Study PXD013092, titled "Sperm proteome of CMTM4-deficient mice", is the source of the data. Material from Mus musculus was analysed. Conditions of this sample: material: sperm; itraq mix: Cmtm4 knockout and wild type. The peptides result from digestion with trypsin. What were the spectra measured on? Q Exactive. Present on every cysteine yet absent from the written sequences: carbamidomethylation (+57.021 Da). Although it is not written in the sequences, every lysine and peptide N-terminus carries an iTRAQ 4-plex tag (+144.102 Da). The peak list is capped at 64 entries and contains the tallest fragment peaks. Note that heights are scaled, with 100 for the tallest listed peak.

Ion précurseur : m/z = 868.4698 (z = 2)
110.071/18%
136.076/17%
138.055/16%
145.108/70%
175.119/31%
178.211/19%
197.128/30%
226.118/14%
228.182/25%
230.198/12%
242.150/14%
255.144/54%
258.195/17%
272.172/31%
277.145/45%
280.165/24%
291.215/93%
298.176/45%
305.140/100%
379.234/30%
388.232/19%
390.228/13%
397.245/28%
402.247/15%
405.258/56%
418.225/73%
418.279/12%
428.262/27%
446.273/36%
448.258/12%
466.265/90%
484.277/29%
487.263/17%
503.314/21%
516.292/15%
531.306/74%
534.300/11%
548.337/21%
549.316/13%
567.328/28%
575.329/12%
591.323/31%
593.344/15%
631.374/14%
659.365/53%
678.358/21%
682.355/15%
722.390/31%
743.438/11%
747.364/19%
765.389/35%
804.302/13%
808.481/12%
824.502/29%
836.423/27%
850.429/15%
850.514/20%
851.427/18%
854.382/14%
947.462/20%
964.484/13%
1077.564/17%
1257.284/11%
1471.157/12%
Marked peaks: 291.215 = y1, 405.258 = y2, 534.300 = y3, 591.323 = y4, 678.358 = y5, 765.389 = y6, 836.423 = y7, 964.484 = y8, 1077.564 = y9, 305.140 = b1, 418.225 = b2, 531.306 = b3, 659.365 = b4, 388.232 = y2-NH3, 516.292 = y3-H2O, 947.462 = y8-NH3, 277.145 = a1, 390.228 = a2, 503.314 = a3, 631.374 = a4, 242.150 = int. LQ, 145.108 = intact tag
Peptide call: CLLQIQASSGENK
Match confidence: almost certain, 99%
PTMs: only the fixed ones
Chemical formula: C67[13C]6H126N20[15N]2O24S
Theoretical neutral mass: 1734.9178 Da
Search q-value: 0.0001
Order taken from the database: none